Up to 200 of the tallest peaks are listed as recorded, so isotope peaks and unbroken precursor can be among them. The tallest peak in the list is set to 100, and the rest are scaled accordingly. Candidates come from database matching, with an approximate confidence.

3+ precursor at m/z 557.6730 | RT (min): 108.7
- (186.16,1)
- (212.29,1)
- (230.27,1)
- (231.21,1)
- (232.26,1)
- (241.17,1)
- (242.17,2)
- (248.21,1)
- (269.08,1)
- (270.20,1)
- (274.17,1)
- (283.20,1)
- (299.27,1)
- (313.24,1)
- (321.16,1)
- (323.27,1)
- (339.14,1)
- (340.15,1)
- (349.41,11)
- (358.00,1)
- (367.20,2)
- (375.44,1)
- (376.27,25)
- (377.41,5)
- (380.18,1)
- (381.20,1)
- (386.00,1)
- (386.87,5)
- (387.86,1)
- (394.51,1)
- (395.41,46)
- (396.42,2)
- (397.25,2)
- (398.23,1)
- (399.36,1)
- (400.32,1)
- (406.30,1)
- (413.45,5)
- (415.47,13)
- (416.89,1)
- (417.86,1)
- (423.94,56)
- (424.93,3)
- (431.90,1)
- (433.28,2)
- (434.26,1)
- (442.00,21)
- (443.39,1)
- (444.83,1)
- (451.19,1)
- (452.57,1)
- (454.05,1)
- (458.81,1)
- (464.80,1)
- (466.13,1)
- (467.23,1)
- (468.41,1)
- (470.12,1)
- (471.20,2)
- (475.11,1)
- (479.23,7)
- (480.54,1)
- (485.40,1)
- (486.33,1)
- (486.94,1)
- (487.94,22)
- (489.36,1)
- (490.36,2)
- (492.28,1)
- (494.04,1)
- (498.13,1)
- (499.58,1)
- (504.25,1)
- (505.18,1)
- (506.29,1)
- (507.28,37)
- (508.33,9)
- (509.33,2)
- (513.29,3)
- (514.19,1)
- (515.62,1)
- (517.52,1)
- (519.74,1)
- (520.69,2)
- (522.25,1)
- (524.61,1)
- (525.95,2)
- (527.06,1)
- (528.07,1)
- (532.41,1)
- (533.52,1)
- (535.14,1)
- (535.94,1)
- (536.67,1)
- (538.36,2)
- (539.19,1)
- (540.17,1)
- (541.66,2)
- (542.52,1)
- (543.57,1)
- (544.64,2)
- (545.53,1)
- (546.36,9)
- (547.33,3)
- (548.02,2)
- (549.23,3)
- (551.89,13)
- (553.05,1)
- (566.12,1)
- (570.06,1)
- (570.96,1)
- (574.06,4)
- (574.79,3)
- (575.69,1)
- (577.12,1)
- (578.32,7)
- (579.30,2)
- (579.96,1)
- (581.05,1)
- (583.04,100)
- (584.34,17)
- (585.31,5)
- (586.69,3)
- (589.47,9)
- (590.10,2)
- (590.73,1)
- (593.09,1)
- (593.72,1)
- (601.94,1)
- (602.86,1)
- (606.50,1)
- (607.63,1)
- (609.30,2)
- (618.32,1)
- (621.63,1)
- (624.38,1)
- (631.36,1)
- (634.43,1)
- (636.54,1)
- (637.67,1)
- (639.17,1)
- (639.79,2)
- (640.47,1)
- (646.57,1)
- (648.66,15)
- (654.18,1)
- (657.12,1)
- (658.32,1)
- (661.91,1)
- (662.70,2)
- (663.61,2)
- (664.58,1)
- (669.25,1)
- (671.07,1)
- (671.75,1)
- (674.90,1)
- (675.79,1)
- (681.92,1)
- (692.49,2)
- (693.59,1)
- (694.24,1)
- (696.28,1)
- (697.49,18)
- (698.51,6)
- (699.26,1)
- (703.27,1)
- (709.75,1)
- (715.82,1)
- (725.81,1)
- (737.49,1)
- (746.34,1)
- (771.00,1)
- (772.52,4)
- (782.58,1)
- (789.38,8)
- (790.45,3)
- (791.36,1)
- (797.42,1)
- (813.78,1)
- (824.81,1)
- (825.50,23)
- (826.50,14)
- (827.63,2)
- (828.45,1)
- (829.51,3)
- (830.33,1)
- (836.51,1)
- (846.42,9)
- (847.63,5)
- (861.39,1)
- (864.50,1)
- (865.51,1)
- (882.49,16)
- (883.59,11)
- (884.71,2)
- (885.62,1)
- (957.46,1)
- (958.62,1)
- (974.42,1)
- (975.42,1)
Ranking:
1) (+229.16)-GLLAIQGPNAMK(+229.16) (confidence 0.99)
PTMs: a TMT 6/10/11-plex tag on the N-terminus and a TMT 6/10/11-plex tag on K12
Formula: C69[13C]8H133N17[15N]2O19S
Calculated mass: 1669.9955 Da
Explained intensity: 71%
Backbone bonds with an ion: 9 of 11
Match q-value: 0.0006
Residues the ladder does not order: G1-L3
Assigned peaks: 376.27 is y1, 507.28 is y2, 578.32 is y3, 692.49 is y4, 789.38 is y5, 395.41 is y5++, 846.42 is y6, 423.94 is y6++, 487.94 is y7++, 513.29 is b3, 584.34 is b4, 697.49 is b5, 349.41 is b5++, 825.50 is b6, 413.45 is b6++, 882.49 is b7, 442.00 is b7++, 583.04 is b10++, 648.66 is b11++, 551.89 is parent-H2O+++, 377.41 is y1 iso1, 508.33 is y2 iso1, 579.30 is y3 iso1, 585.31 is b4 iso1, 693.59 is y4 iso1, 698.51 is b5 iso1, 790.45 is y5 iso1, 826.50 is b6 iso1, 883.59 is b7 iso1

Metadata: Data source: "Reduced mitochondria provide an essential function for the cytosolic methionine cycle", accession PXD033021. This sample is of Paratrimastix pyriformis origin. Experimental condition: material: cells; tmt channels: differential centrifugation subcellular fractions (LOPIT). The digest was prepared with trypsin. Fragmentation was carried out by CID, with Orbitrap Fusion as the instrument. MS2 resolution: low (0.5 m/z tolerance).